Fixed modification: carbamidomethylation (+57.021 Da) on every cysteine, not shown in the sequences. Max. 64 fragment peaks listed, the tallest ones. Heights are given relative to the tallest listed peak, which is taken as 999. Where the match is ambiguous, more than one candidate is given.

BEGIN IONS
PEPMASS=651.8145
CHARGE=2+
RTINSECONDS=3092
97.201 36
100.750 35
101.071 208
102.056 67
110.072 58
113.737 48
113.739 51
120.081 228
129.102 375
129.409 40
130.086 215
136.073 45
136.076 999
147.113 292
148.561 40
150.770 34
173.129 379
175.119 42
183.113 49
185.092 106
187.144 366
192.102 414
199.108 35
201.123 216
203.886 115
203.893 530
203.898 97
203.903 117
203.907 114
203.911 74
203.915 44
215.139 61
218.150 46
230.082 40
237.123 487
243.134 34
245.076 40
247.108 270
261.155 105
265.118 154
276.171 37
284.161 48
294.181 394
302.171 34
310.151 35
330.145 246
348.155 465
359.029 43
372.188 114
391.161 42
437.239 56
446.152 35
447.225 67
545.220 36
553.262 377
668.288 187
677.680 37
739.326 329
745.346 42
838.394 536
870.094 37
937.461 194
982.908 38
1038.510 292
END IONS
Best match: YTTVVADSGDFK, probability 0.99
Mods: none
Monoisotopic mass: 1301.6139 Da
Precursor mass error: +0.4 ppm
Share of listed intensity explained: 64%
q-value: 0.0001
Order not fixed by the main ion series: Y1-T2, S8-D10
Explained peaks:
mz,ion
120.081,imm. F
129.102,y1-H2O
130.086,y1-NH3
136.076,imm. Y
147.113,y1
173.129,TV-CO internal
183.113,TV-H2O internal
201.123,TV internal
237.123,a2
247.108,b2-H2O
265.118,b2
276.171,y2-H2O
284.161,TTV-H2O internal
294.181,y2
302.171,TTV internal
348.155,b3-H2O
447.225,b4-H2O
553.262,y5
668.288,y6
739.326,y7
838.394,y8
937.461,y9
1038.510,y10

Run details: Protease for the digest: trypsin. Which instrument? Q Exactive.